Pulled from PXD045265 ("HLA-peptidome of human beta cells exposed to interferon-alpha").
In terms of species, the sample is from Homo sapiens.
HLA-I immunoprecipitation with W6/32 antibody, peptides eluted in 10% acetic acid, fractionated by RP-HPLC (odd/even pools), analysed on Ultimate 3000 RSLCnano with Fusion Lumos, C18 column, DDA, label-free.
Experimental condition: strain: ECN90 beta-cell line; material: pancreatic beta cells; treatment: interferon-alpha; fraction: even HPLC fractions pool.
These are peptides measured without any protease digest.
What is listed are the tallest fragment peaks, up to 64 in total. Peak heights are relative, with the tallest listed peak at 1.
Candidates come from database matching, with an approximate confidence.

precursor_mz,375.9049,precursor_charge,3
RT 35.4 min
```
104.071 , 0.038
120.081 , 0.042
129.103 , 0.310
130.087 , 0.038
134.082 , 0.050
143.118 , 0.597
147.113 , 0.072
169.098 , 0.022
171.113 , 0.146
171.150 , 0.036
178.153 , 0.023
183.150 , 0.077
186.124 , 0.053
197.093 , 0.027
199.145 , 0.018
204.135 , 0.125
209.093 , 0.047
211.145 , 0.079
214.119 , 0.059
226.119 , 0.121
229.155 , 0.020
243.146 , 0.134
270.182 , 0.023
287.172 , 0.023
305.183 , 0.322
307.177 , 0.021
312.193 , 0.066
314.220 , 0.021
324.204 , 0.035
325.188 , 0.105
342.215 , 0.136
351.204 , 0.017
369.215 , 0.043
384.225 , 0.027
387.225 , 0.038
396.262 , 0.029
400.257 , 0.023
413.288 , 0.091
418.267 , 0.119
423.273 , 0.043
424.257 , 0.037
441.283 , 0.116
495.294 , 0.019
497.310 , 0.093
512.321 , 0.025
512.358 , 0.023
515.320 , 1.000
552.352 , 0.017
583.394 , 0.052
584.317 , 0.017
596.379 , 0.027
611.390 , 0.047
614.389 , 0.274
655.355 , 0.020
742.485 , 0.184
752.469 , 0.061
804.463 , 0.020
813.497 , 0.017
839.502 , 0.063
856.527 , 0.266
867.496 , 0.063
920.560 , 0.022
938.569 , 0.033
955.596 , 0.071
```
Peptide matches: {"AVVNKVPLTGK": 0.99}
Elemental formula: C51H92N14O14; Precursor error: +1.0 ppm; Bonds covered: 9 of 10; Protein match: Transmembrane protein 263 (TMEM263, Q8WUH6); Taxon: Homo sapiens
Ions assigned: y1-H2O = 129.103; y1-NH3 = 130.087; a2 = 143.118; y1 = 147.113; b2 = 171.113; internal VV-CO = 171.150; internal PL-CO = 183.150; y2-H2O = 186.124; internal VV = 199.145; y2 = 204.135; internal PL = 211.145; internal VN = 214.119; internal NK = 243.146; b3 = 270.182; y3-H2O = 287.172; y3 = 305.183; internal PLT = 312.193; internal VNK = 342.215; internal PLTG = 369.215; b4 = 384.225; y4-H2O = 400.257; y4 = 418.267; internal VVNK = 441.283; b5-NH3 = 495.294; y5-H2O = 497.310; b5 = 512.321; y5 = 515.320; a6 = 583.394; y6-H2O = 596.379; b6 = 611.390; y6 = 614.389; y7 = 742.485; y8-NH3 = 839.502; y8 = 856.527; y9-NH3 = 938.569; y9 = 955.596